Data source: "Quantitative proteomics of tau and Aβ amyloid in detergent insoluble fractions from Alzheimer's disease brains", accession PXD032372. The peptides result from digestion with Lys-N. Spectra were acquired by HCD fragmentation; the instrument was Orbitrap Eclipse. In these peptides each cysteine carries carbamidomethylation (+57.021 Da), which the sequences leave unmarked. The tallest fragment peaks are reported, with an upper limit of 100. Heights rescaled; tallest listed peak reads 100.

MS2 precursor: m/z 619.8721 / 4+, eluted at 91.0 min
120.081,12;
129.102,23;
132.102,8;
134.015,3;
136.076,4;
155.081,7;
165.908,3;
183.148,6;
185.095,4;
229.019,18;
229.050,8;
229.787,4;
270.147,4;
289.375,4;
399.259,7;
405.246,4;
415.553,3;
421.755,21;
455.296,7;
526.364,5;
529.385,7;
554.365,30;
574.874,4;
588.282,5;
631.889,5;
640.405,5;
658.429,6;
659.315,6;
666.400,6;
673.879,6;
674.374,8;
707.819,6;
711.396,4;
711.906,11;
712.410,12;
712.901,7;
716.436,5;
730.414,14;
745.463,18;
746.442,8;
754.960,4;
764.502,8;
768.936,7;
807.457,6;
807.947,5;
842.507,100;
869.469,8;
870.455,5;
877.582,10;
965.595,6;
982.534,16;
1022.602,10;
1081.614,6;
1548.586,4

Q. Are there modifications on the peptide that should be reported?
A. No, there is none to report.

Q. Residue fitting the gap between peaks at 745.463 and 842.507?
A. With a residue mass of 97.053, proline (P) matches the gap of 97.044.

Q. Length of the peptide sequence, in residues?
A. The peptide has 22 residues.

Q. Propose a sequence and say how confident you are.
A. KVNIVPLIAKADCLVPSEIRKL
Posterior probability: 0.99

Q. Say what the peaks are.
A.
132.10 y1
529.39 y4
658.43 y5
745.46 y6
842.51 y7
421.76 y7^2
455.30 b4
554.37 b5
764.50 b7
877.58 b8
631.89 b12^2
711.91 b13^2
640.41 y5-18
712.41 b13^2 iso1

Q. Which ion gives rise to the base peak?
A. The signal at m/z 842.507 is annotated y7: the last 7 residues (PSEIRKL), charge 1+.

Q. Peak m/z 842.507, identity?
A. Ion y7 is the peak at m/z 842.507: the last 7 residues (PSEIRKL), charge 1+.

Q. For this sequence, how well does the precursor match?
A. Theoretical m/z = 619.8725, thus error = -0.7 ppm.

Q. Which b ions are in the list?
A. b4, b5, b7, b8, b12 and b13.